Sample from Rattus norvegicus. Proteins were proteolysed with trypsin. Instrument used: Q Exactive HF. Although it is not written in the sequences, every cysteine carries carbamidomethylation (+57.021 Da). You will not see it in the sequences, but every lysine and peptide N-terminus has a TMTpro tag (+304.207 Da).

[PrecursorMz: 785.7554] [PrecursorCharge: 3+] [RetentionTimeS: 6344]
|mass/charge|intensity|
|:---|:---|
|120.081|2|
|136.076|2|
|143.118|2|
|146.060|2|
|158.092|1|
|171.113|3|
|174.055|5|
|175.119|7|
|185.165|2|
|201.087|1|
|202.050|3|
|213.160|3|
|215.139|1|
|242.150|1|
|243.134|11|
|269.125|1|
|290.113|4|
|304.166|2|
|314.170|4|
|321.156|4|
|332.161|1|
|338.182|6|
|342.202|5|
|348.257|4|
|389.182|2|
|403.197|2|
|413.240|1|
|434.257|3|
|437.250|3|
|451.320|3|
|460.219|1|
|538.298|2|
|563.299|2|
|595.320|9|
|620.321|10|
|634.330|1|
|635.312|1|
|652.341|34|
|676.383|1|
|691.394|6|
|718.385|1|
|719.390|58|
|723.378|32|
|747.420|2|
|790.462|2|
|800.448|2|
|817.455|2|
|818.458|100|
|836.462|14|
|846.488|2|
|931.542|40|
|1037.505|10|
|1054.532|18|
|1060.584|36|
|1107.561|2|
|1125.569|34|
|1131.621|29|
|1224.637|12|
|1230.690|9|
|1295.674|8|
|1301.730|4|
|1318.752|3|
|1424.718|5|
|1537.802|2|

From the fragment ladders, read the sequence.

A precursor at m/z 785.7554 with charge 3+ means a neutral mass of 2354.244 Da.

y ions in order from the C-terminus, measured from water plus a proton (19.018):
y1 175.119: +156.101 = R
y2 338.182: +163.063 = Y
y3 437.250: +99.068 = V
y4 538.298: +101.048 = T
y5 595.320: +57.022 = G
y6 652.341: +57.021 = G
y7 723.378: +71.037 = A
y8 836.462: +113.084 = L/I
y? 1054.532: +218.070 = a mass that would fit A + M(+15.99), or M + S
y? 1125.569: +71.037 = A
y? 1224.637: +99.068 = V
y? 1295.674: +71.037 = A
y? 1424.718: +129.044 = E
y? 1537.802: +113.084 = L/I
End of the y ladder to MH+: 817.45 = a stretch of undetermined residues

Start at 1.007 (a proton) and follow the b series from the N-terminus:
b1 434.257: +433.250 = E with the terminal +304.21
b2 563.299: +129.042 = E
b3 620.321: +57.022 = G
b4 719.390: +99.069 = V
b5 818.458: +99.068 = V
b6 931.542: +113.084 = L/I
b7 1060.584: +129.042 = E
b8 1131.621: +71.037 = A
b9 1230.690: +99.069 = V
b10 1301.730: +71.040 = A

These steps get as far as EEGVVLEAVA(218.070 Da)LAGGTVYR, leaving the gaps open. Mass does not tell L from I, so L stands for either.

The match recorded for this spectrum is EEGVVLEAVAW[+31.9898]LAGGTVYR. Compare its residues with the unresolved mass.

Gap 218.070 -> W[+31.9898] (218.069)
Total: 2354.244 Da calculated, 2354.244 Da from the precursor.

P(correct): 0.90
Ion assignments: y1 175.119, y2 338.182, y3 437.250, y4 538.298, y5 595.320, y6 652.341, y7 723.378, y8 836.462, y9 1054.532, y10 1125.569, y11 1224.637, y12 1295.674, y13 1424.718, y14 1537.802, b1 434.257, b2 563.299, b3 620.321, b4 719.390, b5 818.458, b6 931.542, b7 1060.584, b8 1131.621, b9 1230.690, b10 1301.730, y1-NH3 158.092, y2-NH3 321.156, y6-H2O 634.330, y6-NH3 635.312, y9-NH3 1037.505, y10-H2O 1107.561, b5-H2O 800.448, a4 691.394, a5 790.462, int AV-CO 143.118, int AV 171.113, int VL-CO 185.165, int EA 201.087, int VL 213.160, int LE-CO 215.139, int AVA 242.150, int LE 243.134, int AW[+31.9898] 290.113, int W[+31.9898]L-CO 304.166, int LEA 314.170, int W[+31.9898]L 332.161, int VLE 342.202, int VAW[+31.9898] 389.182, int AW[+31.9898]L 403.197, int VLEA 413.240, int AVAW[+31.9898] 460.219, imm. Y 136.076